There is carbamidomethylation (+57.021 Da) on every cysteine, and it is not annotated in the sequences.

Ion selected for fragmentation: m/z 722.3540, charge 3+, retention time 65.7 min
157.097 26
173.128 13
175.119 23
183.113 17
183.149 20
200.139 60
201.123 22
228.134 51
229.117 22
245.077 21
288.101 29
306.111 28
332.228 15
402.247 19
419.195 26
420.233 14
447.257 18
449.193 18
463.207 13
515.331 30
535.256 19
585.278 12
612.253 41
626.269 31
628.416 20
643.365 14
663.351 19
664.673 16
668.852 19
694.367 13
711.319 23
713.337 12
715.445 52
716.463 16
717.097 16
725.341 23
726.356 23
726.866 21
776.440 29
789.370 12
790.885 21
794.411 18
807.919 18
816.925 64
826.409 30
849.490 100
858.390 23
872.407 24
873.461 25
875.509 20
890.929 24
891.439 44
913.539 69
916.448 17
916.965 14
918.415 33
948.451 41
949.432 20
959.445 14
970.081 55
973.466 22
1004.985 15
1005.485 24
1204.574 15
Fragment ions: y3 at 420.233; y4 at 535.256; y5 at 663.351; y6 at 776.440; y7 at 875.509; y11^2+ at 668.852; y12^2+ at 726.356; y13^2+ at 790.885; y14^2+ at 826.409; y15^2+ at 890.929; y16^2+ at 948.451; y17^2+ at 1004.985; b2 at 157.097; b6 at 585.278; y12-64^2+ at 694.367; y14-64^2+ at 794.411; y16-64^2+ at 916.448; y15^2+ 13C at 891.439; y17^2+ 13C at 1005.485
Peptide call: GVLDEAEDSM(ox)NLVLKDCVK(me)
Probability correct: 0.95
Other contenders: GVLDEAEDSM(ox)NLVLK(me)DCVK - 0.05
PTMs: oxidation on M10 and methylation on K19 | Intensity explained: 26% | Bond coverage: 12 of 18 | Precursor neutral mass: 2164.040 Da | Order not fixed by the main ion series: G1-V2, S9-L12, C17-K19

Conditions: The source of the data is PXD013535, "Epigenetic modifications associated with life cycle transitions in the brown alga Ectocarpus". The biological source of the sample is Ectocarpus siliculosus. Sample details: strain: Ec32; material: histones from isolated nuclei; extract: acid-extracted histones, SDS-PAGE gel band, protease digest. The protein sample was treated with trypsin for digestion. Measured on Q Exactive HF-X (HCD).